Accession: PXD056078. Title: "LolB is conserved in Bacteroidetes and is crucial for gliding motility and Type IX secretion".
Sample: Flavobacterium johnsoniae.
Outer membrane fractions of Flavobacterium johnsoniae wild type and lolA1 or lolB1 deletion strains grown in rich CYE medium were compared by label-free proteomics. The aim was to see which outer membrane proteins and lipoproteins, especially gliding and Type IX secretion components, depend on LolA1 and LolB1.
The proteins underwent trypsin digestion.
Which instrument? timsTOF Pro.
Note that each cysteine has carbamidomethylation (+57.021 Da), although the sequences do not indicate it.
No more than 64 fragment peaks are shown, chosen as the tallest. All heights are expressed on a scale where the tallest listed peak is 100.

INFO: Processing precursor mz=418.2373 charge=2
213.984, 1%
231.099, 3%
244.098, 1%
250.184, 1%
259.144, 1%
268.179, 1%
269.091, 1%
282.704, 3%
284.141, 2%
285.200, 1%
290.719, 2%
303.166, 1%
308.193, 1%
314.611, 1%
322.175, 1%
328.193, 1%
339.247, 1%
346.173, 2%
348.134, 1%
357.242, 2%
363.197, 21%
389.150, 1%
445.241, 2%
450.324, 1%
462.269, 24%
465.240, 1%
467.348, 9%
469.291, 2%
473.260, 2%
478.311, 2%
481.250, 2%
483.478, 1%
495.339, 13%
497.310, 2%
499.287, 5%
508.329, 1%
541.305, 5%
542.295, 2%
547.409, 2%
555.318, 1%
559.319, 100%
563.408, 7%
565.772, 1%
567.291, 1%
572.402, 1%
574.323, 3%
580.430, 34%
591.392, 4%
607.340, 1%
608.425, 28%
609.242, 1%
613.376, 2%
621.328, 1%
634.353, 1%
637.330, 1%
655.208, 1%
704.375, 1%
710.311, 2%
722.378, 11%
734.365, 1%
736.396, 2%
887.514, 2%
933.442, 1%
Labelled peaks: 363.197 -> y(3) +STR; 462.269 -> y(4) +V; 559.319 -> y(5) +P; 722.378 -> y(6) +Y; 346.173 -> y(3)-17; 445.241 -> y(4)-17; 541.305 -> y(5)-18; 704.375 -> y(6)-18; 259.144 -> b(2)-18; 542.295 -> b(5)-18
What it could be:
#1 IYPVSTR [98%]
Formula: C38H62N10O11
Calculated monoisotopic mass: 834.4600 Da
Precursor mass error: +0.1 ppm
Matched intensity: 50%
Bonds covered: 4 of 6
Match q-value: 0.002
Protein: Starch-binding associating with outer membrane (SAMN05444388_102377, A0A1M5J402)
Position in protein: 539-545
Species: Flavobacterium johnsoniae
Observed mass: 834.460 Da